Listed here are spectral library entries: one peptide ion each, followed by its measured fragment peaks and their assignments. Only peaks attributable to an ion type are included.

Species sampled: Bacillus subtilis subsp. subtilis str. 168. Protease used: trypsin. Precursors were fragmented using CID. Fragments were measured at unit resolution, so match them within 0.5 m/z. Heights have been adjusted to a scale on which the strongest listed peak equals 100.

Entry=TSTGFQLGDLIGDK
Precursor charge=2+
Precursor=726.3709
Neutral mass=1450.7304
|peak_mz|Intensity|annotation|
|:---|:---|:---|
|319.15|34|y3+|
|432.33|18|y4+|
|545.22|15|y5+|
|553.56|14|y10++|
|604.40|17|b6-H2O+|
|623.49|81|y12-H2O++|
|632.39|90|y12++|
|643.45|17|y6-NH3+|
|660.52|29|y6+|
|675.95|17|y13++|
|699.41|36|y7-H2O+|
|830.48|69|y8+|
|958.56|100|y9+|
|1105.63|32|y10+|
|1133.57|29|b11+|
|1162.67|33|y11+|
|1263.83|20|y12+|
Assignment confidence: 99%